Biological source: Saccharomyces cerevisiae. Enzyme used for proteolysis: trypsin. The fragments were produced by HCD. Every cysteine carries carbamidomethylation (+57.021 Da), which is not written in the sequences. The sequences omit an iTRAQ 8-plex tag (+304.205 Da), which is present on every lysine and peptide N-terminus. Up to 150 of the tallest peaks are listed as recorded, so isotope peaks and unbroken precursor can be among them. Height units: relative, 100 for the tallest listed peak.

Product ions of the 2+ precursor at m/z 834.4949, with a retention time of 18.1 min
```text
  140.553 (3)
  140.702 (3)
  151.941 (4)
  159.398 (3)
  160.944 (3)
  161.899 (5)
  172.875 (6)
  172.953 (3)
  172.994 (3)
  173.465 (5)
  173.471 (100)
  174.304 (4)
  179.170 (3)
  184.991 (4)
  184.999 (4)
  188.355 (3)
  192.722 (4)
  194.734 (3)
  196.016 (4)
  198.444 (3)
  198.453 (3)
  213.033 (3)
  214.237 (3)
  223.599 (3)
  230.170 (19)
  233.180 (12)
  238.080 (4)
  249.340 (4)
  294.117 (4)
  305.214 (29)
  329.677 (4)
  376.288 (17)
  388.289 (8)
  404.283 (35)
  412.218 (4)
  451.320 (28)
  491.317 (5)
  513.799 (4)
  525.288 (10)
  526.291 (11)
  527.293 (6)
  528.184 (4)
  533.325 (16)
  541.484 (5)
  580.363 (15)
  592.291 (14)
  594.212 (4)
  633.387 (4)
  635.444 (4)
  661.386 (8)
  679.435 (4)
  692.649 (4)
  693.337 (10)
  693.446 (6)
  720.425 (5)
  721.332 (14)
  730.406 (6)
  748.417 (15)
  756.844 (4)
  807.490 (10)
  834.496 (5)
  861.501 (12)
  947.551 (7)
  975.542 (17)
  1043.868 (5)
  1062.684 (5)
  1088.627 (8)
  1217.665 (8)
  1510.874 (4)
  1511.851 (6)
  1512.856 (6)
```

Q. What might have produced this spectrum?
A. VEQSLNLEK [99%]

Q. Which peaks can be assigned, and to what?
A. intact tag 305.21 | a1 376.29 | b1 404.28 | y1 451.32 | b2 533.33 | y2 580.36 | a3 633.39 | b3 661.39 | y3 693.45 | a4 720.43 | b4-H2O 730.41 | b4 748.42 | y4 807.49 | p 2+ 834.50 | b5 861.50 | a6 947.55 | b6 975.54 | b7 1088.63 | b8 1217.67

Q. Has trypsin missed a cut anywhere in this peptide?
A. It has none.

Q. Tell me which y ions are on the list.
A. y1, y2, y3 and y4.

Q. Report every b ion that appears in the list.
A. b1, b2, b3, b4, b5, b6, b7 and b8.

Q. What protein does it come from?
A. Small glutamine-rich tetratricopeptide repeat-containing protein 2 (SGT2, Q12118), residues 219 to 227.